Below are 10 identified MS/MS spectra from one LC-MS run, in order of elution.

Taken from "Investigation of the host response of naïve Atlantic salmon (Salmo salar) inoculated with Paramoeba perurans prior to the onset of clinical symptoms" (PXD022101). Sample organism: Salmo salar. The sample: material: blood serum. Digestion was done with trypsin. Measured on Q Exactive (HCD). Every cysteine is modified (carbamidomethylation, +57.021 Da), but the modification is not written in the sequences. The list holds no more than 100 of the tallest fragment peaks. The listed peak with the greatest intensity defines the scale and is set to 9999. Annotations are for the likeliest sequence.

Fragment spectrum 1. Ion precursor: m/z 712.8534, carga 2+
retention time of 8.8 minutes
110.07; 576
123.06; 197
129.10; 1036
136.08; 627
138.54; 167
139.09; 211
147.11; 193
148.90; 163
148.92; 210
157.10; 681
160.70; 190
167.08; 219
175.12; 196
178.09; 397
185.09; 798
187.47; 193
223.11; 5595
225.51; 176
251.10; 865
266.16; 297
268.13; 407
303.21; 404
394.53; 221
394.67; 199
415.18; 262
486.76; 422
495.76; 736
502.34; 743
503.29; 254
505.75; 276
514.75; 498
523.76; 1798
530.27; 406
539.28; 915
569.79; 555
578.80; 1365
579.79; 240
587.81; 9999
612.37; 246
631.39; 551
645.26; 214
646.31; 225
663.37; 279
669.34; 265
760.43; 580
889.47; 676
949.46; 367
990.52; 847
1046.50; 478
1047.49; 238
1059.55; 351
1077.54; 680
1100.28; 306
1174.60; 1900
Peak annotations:
* 147.11 = y1
* 303.21 = y2
* 502.34 = y4
* 631.39 = y5
* 760.43 = y6
* 889.47 = y7
* 990.52 = y8
* 495.76 = y8 2+
* 1077.54 = y9
* 539.28 = y9 2+
* 1174.60 = y10
* 587.81 = y10 2+
* 669.34 = y11 2+
* 251.10 = b2
* 129.10 = y1-H2O
* 486.76 = y8-H2O 2+
* 1059.55 = y9-H2O
* 530.27 = y9-H2O 2+
* 578.80 = y10-H2O 2+
* 223.11 = a2
* 157.10 = internal-PS-CO
* 167.08 = internal-PS-H2O
* 185.09 = internal-PS
* 415.18 = internal-PSTE
* 136.08 = Imm-Y
Best hit: SYPSTEEEAKRK
P(correct): 99%
Could also be: none close
Share of listed intensity explained: 76%
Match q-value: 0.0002
Precursor neutral mass: 1423.692 Da

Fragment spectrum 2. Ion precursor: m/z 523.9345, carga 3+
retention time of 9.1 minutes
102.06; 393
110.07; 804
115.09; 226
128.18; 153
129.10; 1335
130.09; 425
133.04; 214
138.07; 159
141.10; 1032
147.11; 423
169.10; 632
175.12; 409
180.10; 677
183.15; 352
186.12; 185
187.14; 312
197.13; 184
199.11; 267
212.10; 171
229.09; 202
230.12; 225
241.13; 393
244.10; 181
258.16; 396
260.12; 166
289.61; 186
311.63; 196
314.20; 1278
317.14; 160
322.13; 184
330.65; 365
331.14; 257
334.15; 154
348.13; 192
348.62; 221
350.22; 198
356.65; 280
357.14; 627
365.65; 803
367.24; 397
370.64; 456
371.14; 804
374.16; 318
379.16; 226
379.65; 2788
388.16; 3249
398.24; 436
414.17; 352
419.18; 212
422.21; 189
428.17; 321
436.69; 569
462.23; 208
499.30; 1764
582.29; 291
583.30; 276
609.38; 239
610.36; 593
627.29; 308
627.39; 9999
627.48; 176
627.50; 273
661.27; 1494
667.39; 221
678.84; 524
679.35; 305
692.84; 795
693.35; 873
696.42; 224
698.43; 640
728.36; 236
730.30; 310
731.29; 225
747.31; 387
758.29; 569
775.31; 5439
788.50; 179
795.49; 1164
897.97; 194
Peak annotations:
* 147.11 = y1
* 627.39 = y6
* 314.20 = y6 2+
* 698.43 = y7
* 795.49 = y8
* 398.24 = y8 2+
* 258.16 = b2
* 661.27 = b5
* 331.14 = b5 2+
* 775.31 = b6
* 388.16 = b6 2+
* 436.69 = b7 2+
* 129.10 = y1-H2O
* 130.09 = y1-NH3
* 186.12 = y2-H2O
* 610.36 = y6-NH3
* 241.13 = b2-NH3
* 322.13 = b5-H2O 2+
* 758.29 = b6-NH3
* 379.16 = b6-H2O 2+
* 379.65 = b6-NH3 2+
* 428.17 = b7-NH3 2+
* 141.10 = internal-PA-CO
* 169.10 = internal-PA
* 212.10 = internal-NP
* 229.09 = internal-NN
* 367.24 = internal-PLR
* 102.06 = Imm-E
* 133.04 = Imm-C(cam)
Best hit: TRECNNPAPLRGGK
P(correct): 90%
Could also be: none close
Share of listed intensity explained: 67%
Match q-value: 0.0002
Precursor neutral mass: 1568.782 Da

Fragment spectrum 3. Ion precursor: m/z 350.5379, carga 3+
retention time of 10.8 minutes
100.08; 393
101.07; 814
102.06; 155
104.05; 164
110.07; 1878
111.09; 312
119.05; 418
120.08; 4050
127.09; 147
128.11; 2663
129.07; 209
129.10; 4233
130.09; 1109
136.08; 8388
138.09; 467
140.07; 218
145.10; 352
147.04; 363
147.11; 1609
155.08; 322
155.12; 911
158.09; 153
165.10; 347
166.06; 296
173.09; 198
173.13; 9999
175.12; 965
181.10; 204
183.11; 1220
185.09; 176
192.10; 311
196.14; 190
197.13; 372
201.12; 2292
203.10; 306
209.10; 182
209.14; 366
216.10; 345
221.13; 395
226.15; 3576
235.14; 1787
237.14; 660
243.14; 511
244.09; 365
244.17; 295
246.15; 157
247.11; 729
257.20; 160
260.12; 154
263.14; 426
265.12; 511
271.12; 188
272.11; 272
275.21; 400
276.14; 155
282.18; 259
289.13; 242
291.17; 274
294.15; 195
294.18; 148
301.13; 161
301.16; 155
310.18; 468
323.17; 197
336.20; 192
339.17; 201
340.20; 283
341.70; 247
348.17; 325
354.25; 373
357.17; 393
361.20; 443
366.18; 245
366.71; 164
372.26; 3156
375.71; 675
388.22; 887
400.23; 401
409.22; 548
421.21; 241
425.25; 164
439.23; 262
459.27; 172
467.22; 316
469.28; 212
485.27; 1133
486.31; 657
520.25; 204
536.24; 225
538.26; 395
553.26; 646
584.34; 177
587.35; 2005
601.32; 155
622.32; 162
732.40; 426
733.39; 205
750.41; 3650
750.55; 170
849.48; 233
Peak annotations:
* 147.11 = y1
* 275.21 = y2
* 372.26 = y3
* 486.31 = y4
* 587.35 = y5
* 294.18 = y5 2+
* 750.41 = y6
* 375.71 = y6 2+
* 849.48 = y7
* 425.25 = y7 2+
* 201.12 = b2
* 129.10 = y1-H2O
* 130.09 = y1-NH3
* 257.20 = y2-H2O
* 354.25 = y3-H2O
* 469.28 = y4-NH3
* 235.14 = y4-NH3 2+
* 732.40 = y6-H2O
* 733.39 = y6-NH3
* 366.71 = y6-H2O 2+
* 183.11 = b2-H2O
* 282.18 = b3-H2O
* 173.13 = a2
* 216.10 = internal-TN
* 226.15 = internal-PK
* 247.11 = internal-YT-H2O
* 263.14 = internal-VY
* 265.12 = internal-YT
* 340.20 = internal-NPK
* 136.08 = Imm-Y
Best hit: VTVYTNPKK
P(correct): 99%
Could also be: none close
Share of listed intensity explained: 62%
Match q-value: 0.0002
Precursor neutral mass: 1048.592 Da
Further peaks fit a co-eluting peptide: TEVHVPPGSK, charge 3, m/z 350.86; its peaks: y3 291.17, y4 388.22, b4 467.22, y5 485.27, y6 584.34

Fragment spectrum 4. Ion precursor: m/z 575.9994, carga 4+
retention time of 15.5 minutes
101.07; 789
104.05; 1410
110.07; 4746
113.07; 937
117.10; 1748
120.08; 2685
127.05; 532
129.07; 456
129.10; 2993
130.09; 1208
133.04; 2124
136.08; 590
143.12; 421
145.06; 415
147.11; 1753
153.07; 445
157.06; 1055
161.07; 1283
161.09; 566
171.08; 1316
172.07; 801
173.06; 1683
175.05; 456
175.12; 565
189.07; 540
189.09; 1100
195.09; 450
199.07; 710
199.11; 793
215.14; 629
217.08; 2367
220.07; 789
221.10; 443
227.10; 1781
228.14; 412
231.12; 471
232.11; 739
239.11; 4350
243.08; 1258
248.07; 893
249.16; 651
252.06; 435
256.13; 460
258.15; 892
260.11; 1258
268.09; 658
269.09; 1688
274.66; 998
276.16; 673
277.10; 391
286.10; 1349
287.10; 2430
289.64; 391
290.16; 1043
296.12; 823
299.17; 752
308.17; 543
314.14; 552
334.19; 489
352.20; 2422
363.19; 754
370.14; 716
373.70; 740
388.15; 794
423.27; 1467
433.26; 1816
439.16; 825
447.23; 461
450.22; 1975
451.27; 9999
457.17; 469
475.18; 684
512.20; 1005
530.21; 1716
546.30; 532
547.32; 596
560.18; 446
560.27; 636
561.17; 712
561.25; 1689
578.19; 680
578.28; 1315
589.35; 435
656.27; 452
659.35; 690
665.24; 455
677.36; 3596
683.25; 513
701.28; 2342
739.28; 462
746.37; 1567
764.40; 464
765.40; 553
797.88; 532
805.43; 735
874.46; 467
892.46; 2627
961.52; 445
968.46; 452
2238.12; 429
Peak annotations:
* 147.11 = y1
* 276.16 = y2
* 363.19 = y3
* 450.22 = y4
* 578.28 = y5
* 289.64 = y5 2+
* 968.46 = y9
* 248.07 = b2
* 578.19 = b5
* 739.28 = b13 2+
* 129.10 = y1-H2O
* 130.09 = y1-NH3
* 258.15 = y2-H2O
* 560.27 = y5-H2O
* 561.25 = y5-NH3
* 560.18 = b5-H2O
* 561.17 = b5-NH3
* 133.04 = a1
* 220.07 = a2
* 101.07 = Imm-Q
* 104.05 = Imm-M
* 110.07 = Imm-H
* 120.08 = Imm-F
Best hit: CSDNTMTEKHEGSFVQSSEK
P(correct): 99%
Could also be: none close
Share of listed intensity explained: 27%
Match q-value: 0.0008
Precursor neutral mass: 2299.968 Da

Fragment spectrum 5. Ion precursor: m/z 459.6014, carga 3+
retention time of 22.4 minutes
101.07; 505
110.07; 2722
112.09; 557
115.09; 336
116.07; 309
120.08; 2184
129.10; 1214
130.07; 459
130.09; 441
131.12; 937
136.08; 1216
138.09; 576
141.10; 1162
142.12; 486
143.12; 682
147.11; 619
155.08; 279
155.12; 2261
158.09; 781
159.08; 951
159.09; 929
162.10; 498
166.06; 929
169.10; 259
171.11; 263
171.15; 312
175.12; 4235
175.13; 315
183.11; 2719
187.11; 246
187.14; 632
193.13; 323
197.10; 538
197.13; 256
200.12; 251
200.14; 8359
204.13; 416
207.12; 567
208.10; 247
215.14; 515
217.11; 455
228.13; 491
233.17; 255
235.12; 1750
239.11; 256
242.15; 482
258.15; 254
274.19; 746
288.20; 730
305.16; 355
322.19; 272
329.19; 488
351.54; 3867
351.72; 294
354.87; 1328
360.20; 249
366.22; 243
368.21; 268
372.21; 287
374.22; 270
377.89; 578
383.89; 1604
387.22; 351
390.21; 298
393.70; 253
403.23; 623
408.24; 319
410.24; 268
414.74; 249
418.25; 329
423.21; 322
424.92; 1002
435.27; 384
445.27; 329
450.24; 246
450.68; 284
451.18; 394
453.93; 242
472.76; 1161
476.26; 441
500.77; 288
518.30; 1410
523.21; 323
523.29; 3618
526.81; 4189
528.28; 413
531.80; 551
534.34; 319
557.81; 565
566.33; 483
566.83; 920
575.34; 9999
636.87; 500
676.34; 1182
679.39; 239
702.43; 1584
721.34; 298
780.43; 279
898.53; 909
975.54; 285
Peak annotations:
* 175.12 = y1
* 322.19 = y2
* 435.27 = y3
* 534.34 = y4
* 702.43 = y6
* 351.72 = y6 2+
* 526.81 = y9 2+
* 351.54 = y9 3+
* 575.34 = y10 2+
* 383.89 = y10 3+
* 228.13 = b2
* 158.09 = y1-NH3
* 305.16 = y2-NH3
* 418.25 = y3-NH3
* 898.53 = y8-NH3
* 518.30 = y9-NH3 2+
* 566.83 = y10-NH3 2+
* 200.14 = a2
* 453.93 = precursor-NH3 3+
* 141.10 = internal-PA-CO
* 143.12 = internal-AV-CO
* 169.10 = internal-PA
* 171.11 = internal-AV
* 207.12 = internal-PH-CO
* 235.12 = internal-PH
* 110.07 = Imm-H
* 112.09 = Imm-R-NH3
* 120.08 = Imm-F
Best hit: NLPHGRPAVLFR
P(correct): 99%
Could also be: none close
Share of listed intensity explained: 55%
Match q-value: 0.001
Precursor neutral mass: 1375.782 Da

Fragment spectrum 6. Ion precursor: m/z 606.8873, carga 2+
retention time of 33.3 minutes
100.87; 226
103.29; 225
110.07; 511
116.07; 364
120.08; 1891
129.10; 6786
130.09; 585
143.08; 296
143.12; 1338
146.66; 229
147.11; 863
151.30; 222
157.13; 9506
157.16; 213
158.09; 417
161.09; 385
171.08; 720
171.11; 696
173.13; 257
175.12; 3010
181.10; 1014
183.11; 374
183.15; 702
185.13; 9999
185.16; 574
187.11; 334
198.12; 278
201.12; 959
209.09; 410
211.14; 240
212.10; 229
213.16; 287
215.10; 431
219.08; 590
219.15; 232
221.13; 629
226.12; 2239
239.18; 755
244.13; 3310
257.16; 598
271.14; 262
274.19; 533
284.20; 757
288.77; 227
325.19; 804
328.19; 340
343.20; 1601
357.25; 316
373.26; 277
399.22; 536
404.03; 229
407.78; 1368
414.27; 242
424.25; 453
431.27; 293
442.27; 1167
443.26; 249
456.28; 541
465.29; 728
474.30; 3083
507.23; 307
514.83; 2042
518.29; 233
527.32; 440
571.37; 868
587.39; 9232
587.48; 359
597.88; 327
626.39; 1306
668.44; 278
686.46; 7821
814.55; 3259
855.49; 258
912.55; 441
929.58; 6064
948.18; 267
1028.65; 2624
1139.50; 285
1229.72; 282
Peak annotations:
* 175.12 = y1
* 274.19 = y2
* 373.26 = y3
* 474.30 = y4
* 587.39 = y5
* 686.46 = y6
* 814.55 = y7
* 407.78 = y7 2+
* 929.58 = y8
* 465.29 = y8 2+
* 1028.65 = y9
* 514.83 = y9 2+
* 571.37 = y10 2+
* 185.13 = b2
* 284.20 = b3
* 399.22 = b4
* 527.32 = b5
* 626.39 = b6
* 158.09 = y1-NH3
* 257.16 = y2-NH3
* 668.44 = y6-H2O
* 912.55 = y8-NH3
* 157.13 = a2
* 597.88 = precursor-H2O 2+
* 173.13 = internal-TV-CO
* 183.11 = internal-TV-H2O
* 185.16 = internal-LV-CO
* 187.11 = internal-VD-CO
* 201.12 = internal-TV
* 213.16 = internal-LV
* 215.10 = internal-VD
* 244.13 = internal-DK
* 328.19 = internal-LVD
* 343.20 = internal-VDK
* 442.27 = internal-VDKV
* 456.28 = internal-LVDK
Best hit: ALVDKVITVVR
P(correct): 99%
Could also be: none close
Share of listed intensity explained: 73%
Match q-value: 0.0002
Precursor neutral mass: 1211.760 Da

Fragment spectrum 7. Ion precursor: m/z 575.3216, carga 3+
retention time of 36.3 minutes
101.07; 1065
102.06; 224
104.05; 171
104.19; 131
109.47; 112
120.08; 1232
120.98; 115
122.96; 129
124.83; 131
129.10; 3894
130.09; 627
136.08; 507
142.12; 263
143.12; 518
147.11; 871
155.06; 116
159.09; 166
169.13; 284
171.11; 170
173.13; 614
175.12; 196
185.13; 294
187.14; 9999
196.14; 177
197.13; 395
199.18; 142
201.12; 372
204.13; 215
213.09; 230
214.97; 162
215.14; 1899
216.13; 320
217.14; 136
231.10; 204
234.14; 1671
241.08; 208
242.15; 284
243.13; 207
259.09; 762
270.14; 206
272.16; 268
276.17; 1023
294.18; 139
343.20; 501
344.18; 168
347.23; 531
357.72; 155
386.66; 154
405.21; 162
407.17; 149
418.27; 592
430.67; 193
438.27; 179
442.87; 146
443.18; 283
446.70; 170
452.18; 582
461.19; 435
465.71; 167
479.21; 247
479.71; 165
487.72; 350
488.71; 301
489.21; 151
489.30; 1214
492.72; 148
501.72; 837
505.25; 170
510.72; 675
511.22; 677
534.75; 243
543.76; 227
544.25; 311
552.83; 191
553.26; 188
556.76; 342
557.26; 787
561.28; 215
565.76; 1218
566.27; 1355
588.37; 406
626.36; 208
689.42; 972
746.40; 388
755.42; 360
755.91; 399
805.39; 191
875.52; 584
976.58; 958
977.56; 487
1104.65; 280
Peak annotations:
* 147.11 = y1
* 234.14 = y2
* 347.23 = y3
* 418.27 = y4
* 489.30 = y5
* 588.37 = y6
* 689.42 = y7
* 875.52 = y9
* 976.58 = y10
* 1104.65 = y11
* 552.83 = y11 2+
* 626.36 = y12 2+
* 755.42 = y14 2+
* 215.14 = b2
* 344.18 = b3
* 129.10 = y1-H2O
* 130.09 = y1-NH3
* 216.13 = y2-H2O
* 201.12 = y4-NH3 2+
* 746.40 = y14-H2O 2+
* 197.13 = b2-H2O
* 187.14 = a2
* 143.12 = internal-VA-CO
* 171.11 = internal-VA
* 185.13 = internal-AL
* 231.10 = internal-EE-CO
* 241.08 = internal-EE-H2O
* 242.15 = internal-VAA
* 243.13 = internal-LE
* 259.09 = internal-EE
* 272.16 = internal-TVA
* 276.17 = internal-FK
* 343.20 = internal-TVAA
* 405.21 = internal-EFK
* 102.06 = Imm-E
* 120.08 = Imm-F
Best hit: TLEEFKTSVTVAALSK
P(correct): 99%
Could also be: none close
Share of listed intensity explained: 65%
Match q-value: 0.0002
Precursor neutral mass: 1722.943 Da

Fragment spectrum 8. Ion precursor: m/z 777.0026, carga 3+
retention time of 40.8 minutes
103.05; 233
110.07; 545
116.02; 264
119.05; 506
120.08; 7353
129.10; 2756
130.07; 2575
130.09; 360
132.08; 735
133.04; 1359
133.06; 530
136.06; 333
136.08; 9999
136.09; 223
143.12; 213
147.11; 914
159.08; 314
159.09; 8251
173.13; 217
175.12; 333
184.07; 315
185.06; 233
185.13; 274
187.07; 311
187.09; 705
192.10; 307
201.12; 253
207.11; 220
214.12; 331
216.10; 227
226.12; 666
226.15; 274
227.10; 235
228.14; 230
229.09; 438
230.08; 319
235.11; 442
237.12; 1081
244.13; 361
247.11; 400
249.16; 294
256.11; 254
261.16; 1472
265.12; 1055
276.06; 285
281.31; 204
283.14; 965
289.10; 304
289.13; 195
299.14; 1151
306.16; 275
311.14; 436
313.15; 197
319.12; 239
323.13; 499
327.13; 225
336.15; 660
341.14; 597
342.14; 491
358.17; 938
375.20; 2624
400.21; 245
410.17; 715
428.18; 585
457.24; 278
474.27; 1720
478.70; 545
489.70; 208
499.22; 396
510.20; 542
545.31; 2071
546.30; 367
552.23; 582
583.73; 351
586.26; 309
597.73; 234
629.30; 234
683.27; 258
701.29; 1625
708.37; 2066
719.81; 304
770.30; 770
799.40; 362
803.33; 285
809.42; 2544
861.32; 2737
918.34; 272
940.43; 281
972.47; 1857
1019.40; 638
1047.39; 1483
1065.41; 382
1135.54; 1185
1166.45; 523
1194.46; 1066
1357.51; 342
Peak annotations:
* 147.11 = y1
* 261.16 = y2
* 375.20 = y3
* 474.27 = y4
* 545.31 = y5
* 708.37 = y6
* 809.42 = y7
* 972.47 = y8
* 1135.54 = y9
* 586.26 = b5
* 701.29 = b6
* 861.32 = b7
* 1047.39 = b8
* 1194.46 = b9
* 597.73 = b9 2+
* 1357.51 = b10
* 129.10 = y1-H2O
* 130.09 = y1-NH3
* 244.13 = y2-NH3
* 358.17 = y3-NH3
* 457.24 = y4-NH3
* 683.27 = b6-H2O
* 342.14 = b6-H2O 2+
* 1019.40 = a8
* 187.07 = internal-DA
* 207.11 = internal-YA-CO
* 214.12 = internal-VN
* 229.09 = internal-NN
* 230.08 = internal-ND
* 235.11 = internal-YA
* 237.12 = internal-YT-CO
* 247.11 = internal-YT-H2O
* 265.12 = internal-YT
* 276.06 = internal-DC
* 283.14 = internal-FY-CO
* 299.14 = internal-YY-CO
* 311.14 = internal-FY
* 327.13 = internal-YY
* 336.15 = internal-TYA
* 410.17 = internal-YYT-H2O
* 428.18 = internal-YYT
* 499.22 = internal-YTYA
* 120.08 = Imm-F
* 133.04 = Imm-C(cam)
* 136.08 = Imm-Y
* 159.09 = Imm-W
Best hit: ERDANDCWFYYTYAVNNK
P(correct): 99%
Could also be: none close
Share of listed intensity explained: 77%
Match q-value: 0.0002
Precursor neutral mass: 2327.986 Da

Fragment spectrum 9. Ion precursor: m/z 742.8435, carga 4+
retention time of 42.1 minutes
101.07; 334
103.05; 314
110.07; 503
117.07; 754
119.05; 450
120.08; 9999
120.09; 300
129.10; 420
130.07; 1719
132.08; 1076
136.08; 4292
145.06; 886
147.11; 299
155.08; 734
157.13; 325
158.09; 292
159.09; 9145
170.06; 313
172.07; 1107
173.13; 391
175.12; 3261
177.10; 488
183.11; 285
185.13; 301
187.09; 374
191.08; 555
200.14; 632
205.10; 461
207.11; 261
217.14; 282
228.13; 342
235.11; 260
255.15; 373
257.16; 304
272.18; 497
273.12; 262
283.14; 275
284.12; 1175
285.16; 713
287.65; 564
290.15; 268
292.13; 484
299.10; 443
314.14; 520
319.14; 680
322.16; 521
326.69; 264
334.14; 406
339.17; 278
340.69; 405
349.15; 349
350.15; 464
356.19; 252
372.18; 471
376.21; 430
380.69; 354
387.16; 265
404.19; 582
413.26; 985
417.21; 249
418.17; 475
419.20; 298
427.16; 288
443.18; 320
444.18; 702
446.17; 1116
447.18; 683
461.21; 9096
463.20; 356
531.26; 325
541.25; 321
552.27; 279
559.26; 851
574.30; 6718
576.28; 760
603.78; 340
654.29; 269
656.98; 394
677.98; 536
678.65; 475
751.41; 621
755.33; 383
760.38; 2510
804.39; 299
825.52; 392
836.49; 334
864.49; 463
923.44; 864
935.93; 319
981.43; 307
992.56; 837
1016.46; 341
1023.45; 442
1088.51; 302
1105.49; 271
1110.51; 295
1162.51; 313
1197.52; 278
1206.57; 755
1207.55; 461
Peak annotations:
* 175.12 = y1
* 290.15 = y2
* 404.19 = y3
* 461.21 = y4
* 574.30 = y5
* 287.65 = y5 2+
* 760.38 = y6
* 380.69 = y6 2+
* 923.44 = y7
* 1206.57 = y10
* 603.78 = y10 2+
* 654.29 = y17 3+
* 145.06 = b2
* 292.13 = b3
* 349.15 = b4
* 463.20 = b5
* 576.28 = b6
* 1023.45 = b20 2+
* 158.09 = y1-NH3
* 273.12 = y2-NH3
* 387.16 = y3-NH3
* 444.18 = y4-NH3
* 372.18 = y6-NH3 2+
* 446.17 = b5-NH3
* 559.26 = b6-NH3
* 117.07 = a2
* 155.08 = internal-PG
* 157.13 = internal-IA-CO
* 172.07 = internal-GN
* 177.10 = internal-GF-CO
* 185.13 = internal-IA
* 200.14 = internal-NI-CO
* 205.10 = internal-GF
* 228.13 = internal-NI
* 284.12 = internal-PGE
* 285.16 = internal-GNI
* 319.14 = internal-FGN
* 322.16 = internal-YW-CO
* 334.14 = internal-AFD
* 350.15 = internal-YW
* 356.19 = internal-GNIA
* 419.20 = internal-FDVG
* 110.07 = Imm-H
* 120.08 = Imm-F
* 136.08 = Imm-Y
* 159.09 = Imm-W
Best hit: SGFGNIAFDVGKGHCNTPGEYWLGNDR
P(correct): 99%
Could also be: none close
Share of listed intensity explained: 74%
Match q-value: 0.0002
Precursor neutral mass: 2967.345 Da

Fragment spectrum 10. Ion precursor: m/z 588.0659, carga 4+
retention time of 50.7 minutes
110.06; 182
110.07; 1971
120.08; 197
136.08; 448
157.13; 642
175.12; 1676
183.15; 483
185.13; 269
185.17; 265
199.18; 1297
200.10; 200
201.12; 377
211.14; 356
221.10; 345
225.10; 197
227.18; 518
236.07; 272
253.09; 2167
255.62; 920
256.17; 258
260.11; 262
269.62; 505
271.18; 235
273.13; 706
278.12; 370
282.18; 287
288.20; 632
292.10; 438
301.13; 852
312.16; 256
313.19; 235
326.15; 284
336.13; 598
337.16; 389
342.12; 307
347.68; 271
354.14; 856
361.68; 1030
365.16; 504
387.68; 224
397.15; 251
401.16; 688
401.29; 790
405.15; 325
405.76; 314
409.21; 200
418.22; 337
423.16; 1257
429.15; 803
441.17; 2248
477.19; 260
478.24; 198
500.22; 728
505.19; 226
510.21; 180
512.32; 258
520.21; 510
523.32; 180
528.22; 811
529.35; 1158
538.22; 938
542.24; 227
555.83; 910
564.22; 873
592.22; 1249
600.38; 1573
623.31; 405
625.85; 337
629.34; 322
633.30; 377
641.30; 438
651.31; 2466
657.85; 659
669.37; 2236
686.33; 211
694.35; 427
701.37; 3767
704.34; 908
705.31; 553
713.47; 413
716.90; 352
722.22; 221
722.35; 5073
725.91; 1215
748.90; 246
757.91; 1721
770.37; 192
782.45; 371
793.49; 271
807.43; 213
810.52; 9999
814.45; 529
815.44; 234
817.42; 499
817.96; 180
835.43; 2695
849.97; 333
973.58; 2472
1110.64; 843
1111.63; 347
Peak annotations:
* 175.12 = y1
* 288.20 = y2
* 401.29 = y3
* 529.35 = y4
* 600.38 = y5
* 713.47 = y6
* 810.52 = y7
* 405.76 = y7 2+
* 973.58 = y8
* 1110.64 = y9
* 555.83 = y9 2+
* 629.34 = y10 2+
* 657.85 = y11 2+
* 701.37 = y12 2+
* 757.91 = y13 2+
* 814.45 = y14 2+
* 849.97 = y15 2+
* 253.09 = b2
* 354.14 = b3
* 441.17 = b4
* 538.22 = b5
* 269.62 = b5 2+
* 651.31 = b6
* 326.15 = b6 2+
* 722.35 = b7
* 361.68 = b7 2+
* 835.43 = b8
* 418.22 = b8 2+
* 770.37 = b14 2+
* 271.18 = y2-NH3
* 512.32 = y4-NH3
* 793.49 = y7-NH3
* 625.85 = y11-CH4SO 2+
* 669.37 = y12-CH4SO 2+
* 725.91 = y13-CH4SO 2+
* 748.90 = y13-H2O 2+
* 782.45 = y14-CH4SO 2+
* 336.13 = b3-H2O
* 423.16 = b4-H2O
* 520.21 = b5-H2O
* 633.30 = b6-H2O
* 704.34 = b7-H2O
* 817.42 = b8-H2O
* 409.21 = b8-H2O 2+
* 225.10 = a2
* 694.35 = a7
* 807.43 = a8
* 157.13 = internal-LA-CO
* 183.15 = internal-PL-CO
* 185.13 = internal-LA
* 199.18 = internal-LI-CO
* 200.10 = internal-AQ
* 201.12 = internal-IS
* 211.14 = internal-PL
* 227.18 = internal-LI
* 273.13 = internal-HY-CO
* 282.18 = internal-PLA
* 301.13 = internal-HY
* 313.19 = internal-LAQ
* 342.12 = internal-GM[Oxidation]H
* 429.15 = internal-SGM[Oxidation]H
* 505.19 = internal-GM[Oxidation]HY
* 523.32 = internal-PLAQL
* 110.07 = Imm-H
* 136.08 = Imm-Y
Best hit: DHTSPLALISGM[Oxidation]HYPLAQLIR
P(correct): 99%
Could also be: none close
Share of listed intensity explained: 83%
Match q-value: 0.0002
Precursor neutral mass: 2348.234 Da